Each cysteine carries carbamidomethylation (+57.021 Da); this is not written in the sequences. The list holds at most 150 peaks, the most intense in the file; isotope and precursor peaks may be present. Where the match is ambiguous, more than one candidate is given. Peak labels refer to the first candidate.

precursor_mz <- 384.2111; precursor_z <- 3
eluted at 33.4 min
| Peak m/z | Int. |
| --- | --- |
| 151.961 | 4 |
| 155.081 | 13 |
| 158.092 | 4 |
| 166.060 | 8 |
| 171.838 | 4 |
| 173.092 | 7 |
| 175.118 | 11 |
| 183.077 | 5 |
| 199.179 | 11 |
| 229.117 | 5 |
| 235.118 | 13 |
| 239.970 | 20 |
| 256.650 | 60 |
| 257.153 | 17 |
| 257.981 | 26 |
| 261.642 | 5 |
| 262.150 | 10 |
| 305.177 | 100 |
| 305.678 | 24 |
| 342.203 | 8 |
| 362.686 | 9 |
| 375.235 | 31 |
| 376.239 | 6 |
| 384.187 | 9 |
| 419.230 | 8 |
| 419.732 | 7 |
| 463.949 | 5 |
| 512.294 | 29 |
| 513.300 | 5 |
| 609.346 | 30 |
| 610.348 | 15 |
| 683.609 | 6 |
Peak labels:
175.118 → y1
262.150 → y2
375.235 → y3
512.294 → y4
256.650 → y4^2+
609.346 → y5
305.177 → y5^2+
362.686 → y6^2+
419.230 → y7^2+
158.092 → y1-NH3
183.077 → b2-H2O
173.092 → a2
229.117 → int(LD)
235.118 → int(PH)
342.203 → int(LLD)
257.153 → y4^2+ isotope
305.678 → y5^2+ isotope
376.239 → y3 isotope
419.732 → y7^2+ isotope
513.300 → y4 isotope
610.348 → y5 isotope
Possible peptides:
1. EALLDPHLSR (0.99)
PTMs: none | Formula: C50H83N15O16 | Bonds covered: 7 of 9 | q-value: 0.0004

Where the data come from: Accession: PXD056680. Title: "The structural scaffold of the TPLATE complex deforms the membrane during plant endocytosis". The sample was prepared from Arabidopsis thaliana. Enzyme used for proteolysis: trypsin.